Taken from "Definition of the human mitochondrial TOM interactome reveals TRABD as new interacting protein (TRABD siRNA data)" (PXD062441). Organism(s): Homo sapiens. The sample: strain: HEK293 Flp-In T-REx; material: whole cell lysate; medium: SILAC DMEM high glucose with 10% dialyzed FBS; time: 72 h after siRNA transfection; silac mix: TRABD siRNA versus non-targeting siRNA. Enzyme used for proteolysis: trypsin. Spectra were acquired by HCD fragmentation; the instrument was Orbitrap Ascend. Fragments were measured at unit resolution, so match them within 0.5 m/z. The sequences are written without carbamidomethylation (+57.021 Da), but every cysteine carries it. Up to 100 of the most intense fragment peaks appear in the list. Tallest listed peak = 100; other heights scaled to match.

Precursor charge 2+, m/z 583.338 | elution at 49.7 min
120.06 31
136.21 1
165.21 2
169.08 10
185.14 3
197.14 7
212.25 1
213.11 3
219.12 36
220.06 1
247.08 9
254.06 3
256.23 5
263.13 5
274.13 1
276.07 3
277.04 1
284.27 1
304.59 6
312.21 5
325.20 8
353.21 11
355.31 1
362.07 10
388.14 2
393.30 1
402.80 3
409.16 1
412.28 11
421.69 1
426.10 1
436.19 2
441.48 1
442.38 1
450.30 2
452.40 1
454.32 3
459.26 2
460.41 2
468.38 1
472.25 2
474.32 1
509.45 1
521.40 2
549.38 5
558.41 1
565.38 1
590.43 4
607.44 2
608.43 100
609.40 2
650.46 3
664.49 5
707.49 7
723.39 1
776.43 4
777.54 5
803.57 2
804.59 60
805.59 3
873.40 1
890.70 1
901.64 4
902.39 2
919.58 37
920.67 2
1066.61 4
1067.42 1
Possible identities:
1. VFDPVPVGVTK(+8.01) 0.99
Modifications: a heavy SILAC label on K11
Elemental formula: C49[13C]6H88N10[15N]2O15
Theoretical neutral mass: 1164.6634 Da
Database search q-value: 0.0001
Protein match: ATP-dependent RNA helicase A (DHX9, Q08211)
Protein positions: 698-708
Taxon: Homo sapiens
Observed mass: 1164.661 Da
Labelled peaks:
120.06,imm. F
219.12,a2
247.08,b2
256.23,y2
355.31,y3
362.07,b3
402.80,y8 2+
412.28,y4
590.43,y6-H2O
608.43,y6
609.40,y6 isotope
707.49,y7
804.59,y8
805.59,y8 isotope
901.64,y9-H2O
919.58,y9
920.67,y9 isotope
1066.61,y10
1067.42,y10 isotope